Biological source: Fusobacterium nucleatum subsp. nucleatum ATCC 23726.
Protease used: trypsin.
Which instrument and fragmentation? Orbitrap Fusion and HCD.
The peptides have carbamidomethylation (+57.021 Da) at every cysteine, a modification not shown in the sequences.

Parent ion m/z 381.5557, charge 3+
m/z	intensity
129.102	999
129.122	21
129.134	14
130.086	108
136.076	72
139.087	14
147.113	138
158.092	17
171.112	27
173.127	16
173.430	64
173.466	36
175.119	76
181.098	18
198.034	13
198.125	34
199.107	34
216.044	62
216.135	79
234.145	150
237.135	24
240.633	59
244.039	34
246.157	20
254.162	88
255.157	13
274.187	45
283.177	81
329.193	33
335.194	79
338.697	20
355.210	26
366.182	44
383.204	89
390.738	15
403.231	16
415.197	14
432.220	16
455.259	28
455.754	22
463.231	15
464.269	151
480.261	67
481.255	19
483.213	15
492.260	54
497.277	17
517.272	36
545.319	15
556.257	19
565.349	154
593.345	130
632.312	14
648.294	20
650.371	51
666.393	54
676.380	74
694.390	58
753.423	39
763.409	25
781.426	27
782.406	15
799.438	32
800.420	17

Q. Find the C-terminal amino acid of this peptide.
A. Lysine [K].

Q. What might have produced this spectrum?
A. SKPREPITSK
P(correct): 0.99

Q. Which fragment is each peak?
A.
- 129.10: y1-H2O
- 130.09: y1-NH3
- 147.11: y1
- 198.13: b2-H2O
- 199.11: b2-NH3
- 216.14: b2
- 234.15: y2
- 335.19: y3
- 383.20: int. PRE
- 455.26: b8++
- 455.75: y8-NH3++
- 464.27: y8++
- 480.26: int. PREP
- 545.32: y5
- 593.35: int. PREPI
- 694.39: int. PREPIT

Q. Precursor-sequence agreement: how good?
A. The error is -0.2 ppm relative to the theoretical m/z of 381.5558.

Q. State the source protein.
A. Ribose-phosphate pyrophosphokinase (prs, Q8RHM2), residues 104 to 113.